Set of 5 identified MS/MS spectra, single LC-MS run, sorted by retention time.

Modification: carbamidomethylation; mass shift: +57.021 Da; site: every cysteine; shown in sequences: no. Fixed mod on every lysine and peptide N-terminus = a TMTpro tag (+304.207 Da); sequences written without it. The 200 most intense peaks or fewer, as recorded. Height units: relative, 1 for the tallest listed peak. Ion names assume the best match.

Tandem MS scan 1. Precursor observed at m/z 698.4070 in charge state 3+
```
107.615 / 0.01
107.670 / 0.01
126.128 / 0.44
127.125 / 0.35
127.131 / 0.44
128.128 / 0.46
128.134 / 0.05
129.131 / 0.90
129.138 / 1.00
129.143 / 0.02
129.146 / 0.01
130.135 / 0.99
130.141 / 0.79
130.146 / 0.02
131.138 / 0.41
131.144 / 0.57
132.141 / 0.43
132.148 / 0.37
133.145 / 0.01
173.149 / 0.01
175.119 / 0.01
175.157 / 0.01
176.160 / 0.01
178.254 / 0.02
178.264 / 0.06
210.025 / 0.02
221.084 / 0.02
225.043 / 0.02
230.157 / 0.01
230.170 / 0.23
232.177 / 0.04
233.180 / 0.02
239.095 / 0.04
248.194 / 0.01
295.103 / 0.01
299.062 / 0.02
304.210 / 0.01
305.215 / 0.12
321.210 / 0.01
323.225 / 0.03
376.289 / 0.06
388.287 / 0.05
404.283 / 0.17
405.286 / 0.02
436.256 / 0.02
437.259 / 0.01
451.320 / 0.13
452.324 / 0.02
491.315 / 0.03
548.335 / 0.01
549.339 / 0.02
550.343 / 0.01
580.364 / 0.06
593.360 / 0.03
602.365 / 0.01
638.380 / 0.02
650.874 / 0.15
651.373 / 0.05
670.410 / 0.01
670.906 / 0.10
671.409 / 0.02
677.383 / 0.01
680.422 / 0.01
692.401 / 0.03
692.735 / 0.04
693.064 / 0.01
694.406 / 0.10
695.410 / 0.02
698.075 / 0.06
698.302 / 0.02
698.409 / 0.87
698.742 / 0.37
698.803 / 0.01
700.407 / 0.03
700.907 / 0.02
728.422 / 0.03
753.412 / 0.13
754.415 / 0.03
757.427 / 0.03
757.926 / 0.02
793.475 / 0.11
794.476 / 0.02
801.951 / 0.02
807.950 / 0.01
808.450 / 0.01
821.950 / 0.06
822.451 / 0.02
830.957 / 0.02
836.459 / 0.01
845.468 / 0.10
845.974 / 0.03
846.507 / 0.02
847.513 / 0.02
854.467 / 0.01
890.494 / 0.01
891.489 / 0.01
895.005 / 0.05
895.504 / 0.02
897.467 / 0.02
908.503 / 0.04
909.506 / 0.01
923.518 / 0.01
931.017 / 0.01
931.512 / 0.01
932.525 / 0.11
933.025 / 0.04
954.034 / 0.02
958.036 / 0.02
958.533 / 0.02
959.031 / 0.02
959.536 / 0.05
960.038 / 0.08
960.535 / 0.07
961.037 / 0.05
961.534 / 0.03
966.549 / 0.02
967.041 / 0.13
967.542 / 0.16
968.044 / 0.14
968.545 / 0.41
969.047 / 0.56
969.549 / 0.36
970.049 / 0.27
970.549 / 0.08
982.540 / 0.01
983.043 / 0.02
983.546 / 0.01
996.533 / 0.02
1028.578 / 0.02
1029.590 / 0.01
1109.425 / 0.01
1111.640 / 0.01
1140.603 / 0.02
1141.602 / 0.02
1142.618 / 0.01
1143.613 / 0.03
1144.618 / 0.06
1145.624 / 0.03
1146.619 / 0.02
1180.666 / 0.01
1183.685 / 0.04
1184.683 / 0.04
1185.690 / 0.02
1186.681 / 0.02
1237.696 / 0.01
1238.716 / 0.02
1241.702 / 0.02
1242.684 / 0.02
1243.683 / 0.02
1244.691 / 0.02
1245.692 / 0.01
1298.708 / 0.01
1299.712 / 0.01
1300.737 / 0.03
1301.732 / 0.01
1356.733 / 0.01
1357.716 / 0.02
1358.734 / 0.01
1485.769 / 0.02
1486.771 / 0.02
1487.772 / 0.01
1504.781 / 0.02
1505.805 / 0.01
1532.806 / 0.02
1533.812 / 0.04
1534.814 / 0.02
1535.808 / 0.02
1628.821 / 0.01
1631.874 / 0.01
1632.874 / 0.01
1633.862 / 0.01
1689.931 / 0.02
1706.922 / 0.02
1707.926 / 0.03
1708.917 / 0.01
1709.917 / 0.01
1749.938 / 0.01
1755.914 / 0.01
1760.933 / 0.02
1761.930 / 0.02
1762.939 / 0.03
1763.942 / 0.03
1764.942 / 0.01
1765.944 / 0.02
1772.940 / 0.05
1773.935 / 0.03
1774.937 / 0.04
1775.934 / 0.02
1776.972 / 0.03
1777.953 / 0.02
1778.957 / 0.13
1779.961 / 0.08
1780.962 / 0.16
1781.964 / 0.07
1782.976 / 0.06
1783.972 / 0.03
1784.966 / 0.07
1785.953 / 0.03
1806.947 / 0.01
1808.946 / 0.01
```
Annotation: 451.320 y1 +K, 580.364 y2 +E, 694.406 y3 +N, 793.475 y4 +V, 908.503 y5 +D, 670.906 y6++ +K, 728.422 y7++ +D, 801.951 y8++ +F, 1689.931 y9 +S, 845.468 y9++, 404.283 b1 +V, 491.315 b2 +S, 638.380 b3 +F, 753.412 b4 +D, 593.360 b5++ +K, 1300.737 b6 +D, 650.874 b6++, 700.407 b7++ +V, 757.427 b8++ +N, 821.950 b9++ +E, 677.383 y3-NH3, 890.494 y5-H2O, 836.459 y9-H2O++, 376.289 a1, 692.401 precursor-H2O+++, 698.409 precursor+++, 695.410 internal FDK, 305.215 cleaved tag, 126.128 reporter, 127.125 reporter, 127.131 reporter, 128.128 reporter, 128.134 reporter, 129.131 reporter, 129.138 reporter, 129.143 reporter, 130.135 reporter, 130.141 reporter, 130.146 reporter, 131.138 reporter, 131.144 reporter, 132.141 reporter, 132.148 reporter, 133.145 reporter, 405.286 b1 13C, 452.324 y1 13C, 651.373 b6++ 13C, 671.409 y6++ 13C, 692.735 precursor-H2O+++ 13C, 693.064 precursor-H2O+++ 13C2, 698.742 precursor+++ 13C, 700.907 b7++ 13C, 754.415 b4 13C, 757.926 b8++ 13C, 794.476 y4 13C, 822.451 b9++ 13C, 845.974 y9++ 13C, 891.489 y5-H2O 13C, 909.506 y5 13C, 1301.732 b6 13C
Proposed peptides:
1. VSFDKDVNEK: 99%
Elemental formula: C75[13C]21H156N16[15N]6O28 | Observed mass: 2092.199 Da

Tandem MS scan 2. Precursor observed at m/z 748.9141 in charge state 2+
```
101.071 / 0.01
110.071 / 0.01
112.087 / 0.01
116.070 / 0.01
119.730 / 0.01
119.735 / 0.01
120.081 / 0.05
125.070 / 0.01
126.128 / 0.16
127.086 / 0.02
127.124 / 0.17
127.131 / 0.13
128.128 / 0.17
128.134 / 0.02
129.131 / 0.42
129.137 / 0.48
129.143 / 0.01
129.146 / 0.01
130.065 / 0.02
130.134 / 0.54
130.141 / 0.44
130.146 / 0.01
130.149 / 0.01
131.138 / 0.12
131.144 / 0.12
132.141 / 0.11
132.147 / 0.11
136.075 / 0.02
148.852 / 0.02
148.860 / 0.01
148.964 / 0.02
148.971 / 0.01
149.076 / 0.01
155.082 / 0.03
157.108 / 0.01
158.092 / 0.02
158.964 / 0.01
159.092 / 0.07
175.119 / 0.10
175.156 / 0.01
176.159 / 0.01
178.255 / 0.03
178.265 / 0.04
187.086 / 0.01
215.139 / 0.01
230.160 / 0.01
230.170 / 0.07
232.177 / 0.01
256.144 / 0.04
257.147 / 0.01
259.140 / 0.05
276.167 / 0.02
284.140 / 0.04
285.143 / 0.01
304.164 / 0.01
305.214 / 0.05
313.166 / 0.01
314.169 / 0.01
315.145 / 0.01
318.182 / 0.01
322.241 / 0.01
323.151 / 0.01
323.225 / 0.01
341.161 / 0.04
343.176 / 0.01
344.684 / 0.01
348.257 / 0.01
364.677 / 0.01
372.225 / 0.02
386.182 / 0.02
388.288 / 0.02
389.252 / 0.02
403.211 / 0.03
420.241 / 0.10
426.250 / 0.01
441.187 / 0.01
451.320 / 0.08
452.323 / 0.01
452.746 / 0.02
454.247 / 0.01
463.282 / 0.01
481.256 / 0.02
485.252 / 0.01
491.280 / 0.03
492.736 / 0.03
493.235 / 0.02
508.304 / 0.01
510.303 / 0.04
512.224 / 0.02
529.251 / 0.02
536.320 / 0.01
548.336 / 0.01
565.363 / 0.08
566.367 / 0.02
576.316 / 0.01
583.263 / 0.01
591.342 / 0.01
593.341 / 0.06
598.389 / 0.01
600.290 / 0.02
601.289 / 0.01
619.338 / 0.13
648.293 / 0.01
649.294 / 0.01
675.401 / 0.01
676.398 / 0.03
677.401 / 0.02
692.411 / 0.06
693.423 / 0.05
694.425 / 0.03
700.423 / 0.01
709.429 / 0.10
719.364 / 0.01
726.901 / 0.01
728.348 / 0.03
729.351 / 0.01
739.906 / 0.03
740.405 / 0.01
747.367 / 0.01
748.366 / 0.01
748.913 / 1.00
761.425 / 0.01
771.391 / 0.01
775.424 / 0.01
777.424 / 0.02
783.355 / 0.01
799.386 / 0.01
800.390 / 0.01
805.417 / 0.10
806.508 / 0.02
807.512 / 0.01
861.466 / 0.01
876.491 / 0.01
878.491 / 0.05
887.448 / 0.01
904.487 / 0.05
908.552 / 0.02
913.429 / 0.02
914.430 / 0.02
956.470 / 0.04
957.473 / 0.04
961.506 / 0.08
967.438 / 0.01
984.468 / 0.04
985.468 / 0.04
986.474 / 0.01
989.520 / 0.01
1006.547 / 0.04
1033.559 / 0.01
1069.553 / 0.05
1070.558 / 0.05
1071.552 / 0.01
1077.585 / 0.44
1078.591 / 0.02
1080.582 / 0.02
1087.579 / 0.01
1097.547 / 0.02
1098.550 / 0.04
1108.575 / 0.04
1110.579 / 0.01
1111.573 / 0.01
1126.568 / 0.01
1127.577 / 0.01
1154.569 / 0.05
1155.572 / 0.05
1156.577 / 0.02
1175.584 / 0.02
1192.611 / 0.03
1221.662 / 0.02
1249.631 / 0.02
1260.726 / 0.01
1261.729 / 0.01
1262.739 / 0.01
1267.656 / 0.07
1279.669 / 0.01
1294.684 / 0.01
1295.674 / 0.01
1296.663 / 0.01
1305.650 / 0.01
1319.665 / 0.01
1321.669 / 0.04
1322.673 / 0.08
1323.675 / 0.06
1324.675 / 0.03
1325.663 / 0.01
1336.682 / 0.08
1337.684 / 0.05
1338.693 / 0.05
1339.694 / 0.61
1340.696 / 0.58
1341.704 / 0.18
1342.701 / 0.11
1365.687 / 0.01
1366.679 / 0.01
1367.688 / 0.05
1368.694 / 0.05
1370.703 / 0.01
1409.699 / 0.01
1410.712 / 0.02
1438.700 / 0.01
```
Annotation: 175.119 y1 +R, 276.167 y2 +T, 389.252 y3 +I, 536.320 y4 +F, 593.341 y5 +G, 692.411 y6 +V, 878.491 y7 +W, 1006.547 y8 +Q, 1077.585 y9 +A, 420.241 b1 +D, 491.280 b2 +A, 619.338 b3 +Q, 805.417 b4 +W, 904.487 b5 +V, 961.506 b6 +G, 1108.575 b7 +F, 1221.662 b8 +I, 157.108 y1-H2O, 158.092 y1-NH3, 259.140 y2-NH3, 372.225 y3-NH3, 576.316 y5-NH3, 861.466 y7-NH3, 989.520 y8-NH3, 463.282 a2, 591.342 a3, 777.424 a4, 876.491 a5, 1080.582 a7, 739.906 precursor-H2O++, 748.913 precursor++, 304.164 internal VGF, 318.182 internal GFI, 343.176 internal WVG, 386.182 internal AQW, 485.252 internal AQWV, 101.071 immonium Q, 112.087 immonium R-NH3, 120.081 immonium F, 159.092 immonium W, 305.214 cleaved tag, 126.128 reporter, 127.124 reporter, 127.131 reporter, 128.128 reporter, 128.134 reporter, 129.131 reporter, 129.137 reporter, 129.143 reporter, 129.146 reporter, 130.134 reporter, 130.141 reporter, 130.146 reporter, 131.138 reporter, 131.144 reporter, 132.141 reporter, 132.147 reporter, 740.405 precursor-H2O++ 13C, 1078.591 y9 13C
Proposed peptides:
1. DAQWVGFITR: 99%
Elemental formula: C63[13C]7H106N16[15N]2O18 | Observed mass: 1495.814 Da

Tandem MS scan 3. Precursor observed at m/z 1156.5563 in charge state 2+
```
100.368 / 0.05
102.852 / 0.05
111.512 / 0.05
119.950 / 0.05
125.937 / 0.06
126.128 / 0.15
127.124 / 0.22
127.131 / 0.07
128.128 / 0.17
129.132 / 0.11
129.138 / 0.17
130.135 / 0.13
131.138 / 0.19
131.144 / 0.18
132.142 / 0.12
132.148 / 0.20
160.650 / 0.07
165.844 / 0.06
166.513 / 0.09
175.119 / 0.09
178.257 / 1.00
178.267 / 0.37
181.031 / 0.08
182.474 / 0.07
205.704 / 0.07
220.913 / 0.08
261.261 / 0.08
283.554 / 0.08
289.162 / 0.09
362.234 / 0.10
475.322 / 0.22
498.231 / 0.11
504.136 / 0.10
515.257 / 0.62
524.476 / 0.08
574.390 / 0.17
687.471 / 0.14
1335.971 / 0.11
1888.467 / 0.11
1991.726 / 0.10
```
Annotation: 175.119 y1 +R, 289.162 y2 +N, 515.257 y4 +PE, 362.234 b1 +G, 475.322 b2 +L, 574.390 b3 +V, 687.471 b4 +I, 498.231 y4-NH3, 126.128 reporter, 127.124 reporter, 127.131 reporter, 128.128 reporter, 129.132 reporter, 129.138 reporter, 130.135 reporter, 131.138 reporter, 131.144 reporter, 132.142 reporter, 132.148 reporter
Proposed peptides:
1. GLVIFCWGDDTNDPENR: 90%
Elemental formula: C94[13C]7H151N25[15N]2O33S | Observed mass: 2311.098 Da

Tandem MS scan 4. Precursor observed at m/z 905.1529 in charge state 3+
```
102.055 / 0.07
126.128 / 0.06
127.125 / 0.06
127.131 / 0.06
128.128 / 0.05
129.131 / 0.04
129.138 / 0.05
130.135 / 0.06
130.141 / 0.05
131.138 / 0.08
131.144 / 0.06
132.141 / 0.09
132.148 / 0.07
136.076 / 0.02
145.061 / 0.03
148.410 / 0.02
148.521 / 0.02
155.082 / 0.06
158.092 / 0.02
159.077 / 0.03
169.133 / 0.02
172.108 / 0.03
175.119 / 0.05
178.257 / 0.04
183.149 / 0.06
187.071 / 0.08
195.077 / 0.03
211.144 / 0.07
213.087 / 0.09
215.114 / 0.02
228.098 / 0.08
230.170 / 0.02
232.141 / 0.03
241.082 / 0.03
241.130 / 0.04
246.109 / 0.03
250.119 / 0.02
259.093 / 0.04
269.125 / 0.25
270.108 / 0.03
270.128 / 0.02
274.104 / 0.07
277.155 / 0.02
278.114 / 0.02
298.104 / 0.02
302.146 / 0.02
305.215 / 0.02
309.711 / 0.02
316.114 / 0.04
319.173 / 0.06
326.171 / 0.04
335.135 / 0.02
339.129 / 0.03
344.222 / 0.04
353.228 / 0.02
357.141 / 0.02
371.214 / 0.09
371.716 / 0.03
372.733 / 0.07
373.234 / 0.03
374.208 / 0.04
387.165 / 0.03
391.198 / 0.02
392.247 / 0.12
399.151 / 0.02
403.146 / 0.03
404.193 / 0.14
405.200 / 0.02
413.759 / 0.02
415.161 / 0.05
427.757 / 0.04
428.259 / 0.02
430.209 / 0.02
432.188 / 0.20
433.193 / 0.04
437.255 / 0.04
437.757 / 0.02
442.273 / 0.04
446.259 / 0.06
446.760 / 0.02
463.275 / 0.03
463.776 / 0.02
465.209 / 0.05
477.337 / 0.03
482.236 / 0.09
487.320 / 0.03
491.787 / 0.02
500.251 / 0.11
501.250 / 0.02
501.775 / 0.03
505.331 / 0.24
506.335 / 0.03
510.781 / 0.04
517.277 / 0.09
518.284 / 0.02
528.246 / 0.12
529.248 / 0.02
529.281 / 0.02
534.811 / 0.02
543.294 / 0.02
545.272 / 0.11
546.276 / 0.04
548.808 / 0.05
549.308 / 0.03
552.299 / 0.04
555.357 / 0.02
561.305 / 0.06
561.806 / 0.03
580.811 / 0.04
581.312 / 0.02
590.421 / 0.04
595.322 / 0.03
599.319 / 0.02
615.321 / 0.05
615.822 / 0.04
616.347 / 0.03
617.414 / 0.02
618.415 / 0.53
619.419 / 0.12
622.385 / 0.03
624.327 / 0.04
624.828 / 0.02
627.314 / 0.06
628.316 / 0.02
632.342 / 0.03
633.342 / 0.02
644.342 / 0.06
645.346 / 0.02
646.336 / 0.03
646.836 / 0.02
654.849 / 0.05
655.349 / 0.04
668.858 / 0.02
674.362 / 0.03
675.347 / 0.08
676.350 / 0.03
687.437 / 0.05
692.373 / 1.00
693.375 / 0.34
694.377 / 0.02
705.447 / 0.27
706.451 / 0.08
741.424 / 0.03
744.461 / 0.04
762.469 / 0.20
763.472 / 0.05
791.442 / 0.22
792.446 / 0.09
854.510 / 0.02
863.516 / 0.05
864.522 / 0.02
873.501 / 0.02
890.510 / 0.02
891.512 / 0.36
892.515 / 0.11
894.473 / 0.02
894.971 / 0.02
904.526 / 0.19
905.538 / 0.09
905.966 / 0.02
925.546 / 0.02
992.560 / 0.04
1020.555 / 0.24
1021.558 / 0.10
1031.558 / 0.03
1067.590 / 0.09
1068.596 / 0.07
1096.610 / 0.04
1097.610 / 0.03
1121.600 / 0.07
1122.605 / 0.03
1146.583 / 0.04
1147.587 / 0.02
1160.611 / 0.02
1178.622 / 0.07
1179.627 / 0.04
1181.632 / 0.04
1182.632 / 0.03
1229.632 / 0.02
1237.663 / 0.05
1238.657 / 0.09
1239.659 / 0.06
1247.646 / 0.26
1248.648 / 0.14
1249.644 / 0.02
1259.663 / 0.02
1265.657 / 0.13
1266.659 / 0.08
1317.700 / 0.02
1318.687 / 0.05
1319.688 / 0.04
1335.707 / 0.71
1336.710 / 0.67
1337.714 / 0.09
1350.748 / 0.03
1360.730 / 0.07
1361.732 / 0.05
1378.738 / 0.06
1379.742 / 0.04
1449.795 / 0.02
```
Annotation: 175.119 y1 +R, 232.141 y2 +G, 319.173 y3 +S, 482.236 y4 +Y, 595.322 y5 +I, 692.373 y6 +P, 791.442 y7 +V, 1067.590 y9 +YL, 1181.632 y10 +N, 1238.657 y11 +G, 1335.707 y12 +P, 392.247 b1 +S, 505.331 b2 +L, 618.415 b3 +L, 705.447 b4 +S, 762.469 b5 +G, 891.512 b6 +E, 1020.555 b7 +E, 1121.600 b8 +T, 1178.622 b9 +G, 1265.657 b10 +S, 1378.738 b11 +L, 158.092 y1-NH3, 215.114 y2-NH3, 302.146 y3-NH3, 465.209 y4-NH3, 674.362 y6-H2O, 675.347 y6-NH3, 1317.700 y12-H2O, 1318.687 y12-NH3, 487.320 b2-H2O, 687.437 b4-H2O, 744.461 b5-H2O, 873.501 b6-H2O, 1160.611 b9-H2O, 1247.646 b10-H2O, 1360.730 b11-H2O, 477.337 a2, 590.421 a3, 863.516 a6, 992.560 a7, 1237.663 a10, 1350.748 a11, 145.061 internal SG, 155.082 internal PG, 159.077 internal TG, 183.149 internal LP-CO, 187.071 internal GE, 211.144 internal LP, 228.098 internal TGS-H2O, 241.082 internal EE-H2O, 246.109 internal TGS, 250.119 internal NY-CO, 259.093 internal EE, 269.125 internal PGN, 274.104 internal SGE, 277.155 internal YL, 278.114 internal NY, 298.104 internal GEE-H2O, 316.114 internal GEE, 335.135 internal GNY, 374.208 internal PIY, 391.198 internal NYL, 403.146 internal SGEE, 432.188 internal PGNY, 545.272 internal PGNYL, 644.342 internal PGNYLV, 102.055 immonium E, 136.076 immonium Y, 305.215 cleaved tag, 126.128 reporter, 127.125 reporter, 127.131 reporter, 128.128 reporter, 129.131 reporter, 129.138 reporter, 130.135 reporter, 130.141 reporter, 131.138 reporter, 131.144 reporter, 132.141 reporter, 132.148 reporter, 270.128 internal PGN 13C, 433.193 internal PGNY 13C, 506.335 b2 13C, 546.276 internal PGNYL 13C, 619.419 b3 13C, 645.346 internal PGNYLV 13C, 676.350 y6-NH3 13C, 693.375 y6 13C, 694.377 y6 13C2, 706.451 b4 13C, 763.472 b5 13C, 792.446 y7 13C, 864.522 a6 13C, 892.515 b6 13C, 1021.558 b7 13C, 1068.596 y9 13C, 1122.605 b8 13C, 1179.627 b9 13C, 1182.632 y10 13C, 1239.659 y11 13C, 1248.648 b10-H2O 13C, 1249.644 b10-H2O 13C2, 1266.659 b10 13C, 1319.688 y12-NH3 13C, 1336.710 y12 13C, 1337.714 y12 13C2, 1361.732 b11-H2O 13C, 1379.742 b11 13C
Proposed peptides:
1. SLLSGEETGSLPGNYLVPIYSGR: 99%
Elemental formula: C115[13C]7H194N28[15N]2O39 | Observed mass: 2712.437 Da

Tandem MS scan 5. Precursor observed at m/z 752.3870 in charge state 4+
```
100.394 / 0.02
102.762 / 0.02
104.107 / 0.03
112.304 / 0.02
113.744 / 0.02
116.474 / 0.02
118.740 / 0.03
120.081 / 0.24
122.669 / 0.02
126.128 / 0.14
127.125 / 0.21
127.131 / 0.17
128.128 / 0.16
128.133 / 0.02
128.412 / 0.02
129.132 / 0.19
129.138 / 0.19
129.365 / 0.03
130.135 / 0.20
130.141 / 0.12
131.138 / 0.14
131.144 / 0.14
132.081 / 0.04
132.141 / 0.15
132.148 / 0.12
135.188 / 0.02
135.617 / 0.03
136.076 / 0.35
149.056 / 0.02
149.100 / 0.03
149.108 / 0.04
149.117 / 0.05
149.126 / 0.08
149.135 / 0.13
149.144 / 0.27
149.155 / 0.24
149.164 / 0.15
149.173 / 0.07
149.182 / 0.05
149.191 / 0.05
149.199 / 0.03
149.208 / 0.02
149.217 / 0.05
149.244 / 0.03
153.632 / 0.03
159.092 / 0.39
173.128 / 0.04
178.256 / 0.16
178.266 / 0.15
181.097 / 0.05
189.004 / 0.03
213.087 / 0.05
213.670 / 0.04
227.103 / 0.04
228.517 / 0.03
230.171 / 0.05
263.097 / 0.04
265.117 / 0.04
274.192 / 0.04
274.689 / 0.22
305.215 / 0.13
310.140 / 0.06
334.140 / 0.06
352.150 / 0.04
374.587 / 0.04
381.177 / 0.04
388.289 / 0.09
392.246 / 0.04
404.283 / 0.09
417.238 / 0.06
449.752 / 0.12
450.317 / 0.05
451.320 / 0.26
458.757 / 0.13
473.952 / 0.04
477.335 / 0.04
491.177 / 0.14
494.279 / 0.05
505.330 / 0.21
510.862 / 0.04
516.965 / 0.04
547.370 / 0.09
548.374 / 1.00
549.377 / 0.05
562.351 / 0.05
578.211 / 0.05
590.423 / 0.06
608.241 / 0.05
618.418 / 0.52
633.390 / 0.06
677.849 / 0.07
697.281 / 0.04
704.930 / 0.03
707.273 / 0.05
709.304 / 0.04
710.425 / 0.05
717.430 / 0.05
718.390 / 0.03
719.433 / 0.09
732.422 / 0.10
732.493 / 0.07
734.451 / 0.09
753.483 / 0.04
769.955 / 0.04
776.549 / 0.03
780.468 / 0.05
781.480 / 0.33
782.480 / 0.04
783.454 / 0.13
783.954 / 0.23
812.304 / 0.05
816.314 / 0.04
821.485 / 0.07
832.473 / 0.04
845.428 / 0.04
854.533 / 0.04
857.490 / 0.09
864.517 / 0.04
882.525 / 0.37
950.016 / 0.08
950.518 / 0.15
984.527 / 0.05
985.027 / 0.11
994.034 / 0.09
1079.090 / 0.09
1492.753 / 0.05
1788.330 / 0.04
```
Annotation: 451.320 y1 +K, 548.374 y2 +P, 274.689 y2++, 734.451 y3 +W, 821.485 y4 +S, 392.246 b1 +S, 505.330 b2 +L, 618.418 b3 +I, 781.480 b4 +Y, 882.525 b5 +T, 717.430 y3-NH3, 864.517 b5-H2O, 477.335 a2, 590.423 a3, 753.483 a4, 854.533 a5, 213.087 internal PD, 265.117 internal YT, 334.140 internal TYS-H2O, 352.150 internal TYS, 491.177 internal PDYD, 578.211 internal PDYDS, 120.081 immonium F, 136.076 immonium Y, 159.092 immonium W, 305.215 cleaved tag, 126.128 reporter, 127.125 reporter, 127.131 reporter, 128.128 reporter, 128.133 reporter, 129.132 reporter, 129.138 reporter, 130.135 reporter, 130.141 reporter, 131.138 reporter, 131.144 reporter, 132.141 reporter, 132.148 reporter, 549.377 y2 13C, 782.480 b4 13C
Proposed peptides:
1. SLIYTPDYDSFSLDTYSWPK: 90%
Elemental formula: C129[13C]14H206N24[15N]4O42 | Observed mass: 3005.519 Da

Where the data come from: Organism: Mus musculus. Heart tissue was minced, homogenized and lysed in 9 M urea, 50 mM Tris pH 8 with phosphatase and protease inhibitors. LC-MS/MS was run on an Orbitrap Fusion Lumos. The digesting enzyme was trypsin. MS/MS on Orbitrap Fusion Lumos, fragmentation by HCD.